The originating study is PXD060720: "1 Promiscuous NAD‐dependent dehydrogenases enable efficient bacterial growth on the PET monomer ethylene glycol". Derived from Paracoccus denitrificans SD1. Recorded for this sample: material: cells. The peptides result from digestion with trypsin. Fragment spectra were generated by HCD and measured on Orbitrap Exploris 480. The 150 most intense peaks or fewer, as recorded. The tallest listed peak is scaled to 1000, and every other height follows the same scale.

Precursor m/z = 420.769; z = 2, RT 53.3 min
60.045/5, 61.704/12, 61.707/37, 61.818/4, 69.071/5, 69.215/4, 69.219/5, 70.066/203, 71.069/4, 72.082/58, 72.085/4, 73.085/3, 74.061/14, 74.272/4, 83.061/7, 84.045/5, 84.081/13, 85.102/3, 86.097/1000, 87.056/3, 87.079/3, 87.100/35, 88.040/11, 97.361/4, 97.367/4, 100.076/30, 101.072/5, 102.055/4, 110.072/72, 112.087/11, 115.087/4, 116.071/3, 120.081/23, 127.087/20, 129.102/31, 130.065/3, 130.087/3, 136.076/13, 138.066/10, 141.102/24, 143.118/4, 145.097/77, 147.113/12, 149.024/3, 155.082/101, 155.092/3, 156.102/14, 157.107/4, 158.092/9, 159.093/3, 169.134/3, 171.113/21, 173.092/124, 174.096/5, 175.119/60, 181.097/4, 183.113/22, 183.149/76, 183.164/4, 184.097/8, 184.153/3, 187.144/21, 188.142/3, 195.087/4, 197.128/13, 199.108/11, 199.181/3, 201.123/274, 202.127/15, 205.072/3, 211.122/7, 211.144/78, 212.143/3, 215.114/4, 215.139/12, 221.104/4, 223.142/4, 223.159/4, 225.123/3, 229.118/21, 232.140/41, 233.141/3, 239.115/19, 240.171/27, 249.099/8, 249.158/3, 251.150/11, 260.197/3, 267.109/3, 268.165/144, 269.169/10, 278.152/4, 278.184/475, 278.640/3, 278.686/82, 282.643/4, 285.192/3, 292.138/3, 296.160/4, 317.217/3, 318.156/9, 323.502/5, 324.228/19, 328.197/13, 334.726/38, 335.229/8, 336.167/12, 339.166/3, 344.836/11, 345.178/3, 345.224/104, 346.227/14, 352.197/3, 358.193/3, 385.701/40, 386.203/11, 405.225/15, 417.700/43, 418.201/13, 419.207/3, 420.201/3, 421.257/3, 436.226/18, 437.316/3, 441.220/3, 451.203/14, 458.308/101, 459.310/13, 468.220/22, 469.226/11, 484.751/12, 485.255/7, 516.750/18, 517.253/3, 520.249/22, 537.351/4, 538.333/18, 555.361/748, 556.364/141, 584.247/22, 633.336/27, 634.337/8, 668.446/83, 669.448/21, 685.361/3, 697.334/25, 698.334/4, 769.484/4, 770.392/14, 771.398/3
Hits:
#1 ATLPLIGR | near certain
Modified residues: none
Taxon: Paracoccus denitrificans
Measured neutral mass: 839.523 Da
Order taken from the database: A1-T2
Peak annotations: 175.12 (y1), 232.14 (y2), 345.22 (y3), 458.31 (y4), 555.36 (y5), 278.18 (y5²⁺), 668.45 (y6), 334.73 (y6²⁺), 173.09 (b2), 157.11 (y1-H2O), 158.09 (y1-NH3), 215.11 (y2-NH3), 328.20 (y3-NH3), 538.33 (y5-NH3), 155.08 (b2-H2O), 268.17 (b3-H2O), 145.10 (a2), 143.12 (internal IG-CO), 171.11 (internal IG), 183.15 (internal LP-CO), 187.14 (internal TL-CO), 197.13 (internal TL-H2O), 211.14 (internal LP), 215.14 (internal TL), 324.23 (internal LPL), 70.07 (immonium P), 74.06 (immonium T), 86.10 (immonium L/I), 112.09 (immonium R-NH3), 71.07 (immonium P iso1), 87.10 (immonium L/I iso1), 174.10 (b2 iso1), 184.15 (internal LP-CO iso1), 233.14 (y2 iso1), 269.17 (b3-H2O iso1), 278.69 (y5²⁺ iso1), 335.23 (y6²⁺ iso1), 346.23 (y3 iso1), 459.31 (y4 iso1), 556.36 (y5 iso1), 669.45 (y6 iso1)